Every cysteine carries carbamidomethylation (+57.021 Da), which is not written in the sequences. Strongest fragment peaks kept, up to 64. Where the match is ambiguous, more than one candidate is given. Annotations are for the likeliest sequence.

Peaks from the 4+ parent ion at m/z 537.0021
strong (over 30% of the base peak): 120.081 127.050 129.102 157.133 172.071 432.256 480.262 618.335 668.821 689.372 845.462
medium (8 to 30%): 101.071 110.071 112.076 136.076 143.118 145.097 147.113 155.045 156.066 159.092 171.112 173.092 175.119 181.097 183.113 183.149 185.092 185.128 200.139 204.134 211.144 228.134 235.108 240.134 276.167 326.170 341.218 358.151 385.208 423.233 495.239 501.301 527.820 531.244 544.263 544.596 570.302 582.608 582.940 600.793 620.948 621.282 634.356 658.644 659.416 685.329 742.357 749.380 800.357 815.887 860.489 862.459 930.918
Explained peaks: {"110.07": "imm(H)", "120.08": "imm(F)", "155.05": "b2-17", "172.07": "b2", "175.12": "y1", "276.17": "y2", "423.23": "y3", "495.24": "y11^3", "544.26": "y12^3", "544.60": "y12^3 13C", "570.30": "y4", "582.61": "y13^3", "620.95": "y14^3", "621.28": "y14^3 13C", "658.64": "y15^3", "668.82": "y10^2", "685.33": "y5", "742.36": "y11^2", "800.36": "y6", "815.89": "y12^2", "930.92": "y14^2"}
Proposed sequence: GNLDDFFHRDKDDFFTR, probability 99%
PTMs: none
Formula: C96H133N27O30
Monoisotopic mass: 2143.9712 Da
Matched intensity: 27%
Cleavages seen: 12 of 16
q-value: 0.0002

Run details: Digestion of the proteins employed trypsin. The instrument in this experiment was Q Exactive HF-X.